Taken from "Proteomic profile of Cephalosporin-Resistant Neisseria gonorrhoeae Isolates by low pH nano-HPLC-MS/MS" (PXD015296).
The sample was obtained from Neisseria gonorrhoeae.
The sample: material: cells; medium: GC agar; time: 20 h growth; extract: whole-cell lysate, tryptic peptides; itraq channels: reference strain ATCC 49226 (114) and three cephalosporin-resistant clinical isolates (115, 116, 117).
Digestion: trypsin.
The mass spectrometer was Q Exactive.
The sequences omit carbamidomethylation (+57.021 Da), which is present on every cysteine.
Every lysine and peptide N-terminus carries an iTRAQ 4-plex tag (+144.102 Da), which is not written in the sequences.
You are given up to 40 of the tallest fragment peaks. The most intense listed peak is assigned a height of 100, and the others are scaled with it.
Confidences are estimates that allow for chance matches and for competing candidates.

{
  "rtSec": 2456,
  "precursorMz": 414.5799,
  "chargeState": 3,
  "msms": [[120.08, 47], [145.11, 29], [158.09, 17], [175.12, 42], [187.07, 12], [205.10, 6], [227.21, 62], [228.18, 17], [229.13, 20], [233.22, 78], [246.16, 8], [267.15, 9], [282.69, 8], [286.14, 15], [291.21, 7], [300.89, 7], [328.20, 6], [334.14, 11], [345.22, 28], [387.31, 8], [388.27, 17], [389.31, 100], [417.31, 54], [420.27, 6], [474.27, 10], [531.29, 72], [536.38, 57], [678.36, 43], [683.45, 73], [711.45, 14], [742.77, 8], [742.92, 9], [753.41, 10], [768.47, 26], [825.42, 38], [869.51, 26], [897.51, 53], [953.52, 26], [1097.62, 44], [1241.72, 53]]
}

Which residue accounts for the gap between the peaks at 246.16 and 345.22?
Gap of 99.06 observed, consistent with residue mass 99.07 for valine (V).

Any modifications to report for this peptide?
Modifications to report: none.

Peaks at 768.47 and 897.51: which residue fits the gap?
The distance between the peaks is 129.04, which fits the residue mass of glutamate (E), 129.04.

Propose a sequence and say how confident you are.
{"KFFGEVAR": "secure, 99%"}

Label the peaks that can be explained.
y1 175.12
y2 246.16
y3 345.22
y4 474.27
y5 531.29
y6 678.36
y7 825.42
b1 417.31
b2++ 282.69
b3 711.45
b4 768.47
b5 897.51
y1-NH3 158.09
y2-NH3 229.13
y3-NH3 328.20
a1 389.31
a2 536.38
a3 683.45
a5 869.51
p 1241.72
internal GE 187.07
internal FG 205.10
internal GEV 286.14
internal FGE 334.14
imm(F) 120.08
tag ion 145.11

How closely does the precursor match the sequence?
Using the theoretical m/z of 414.5797, one obtains an error of +0.6 ppm.

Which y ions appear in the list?
y1, y2, y3, y4, y5, y6 and y7.

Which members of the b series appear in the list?
b1, b2, b3, b4 and b5.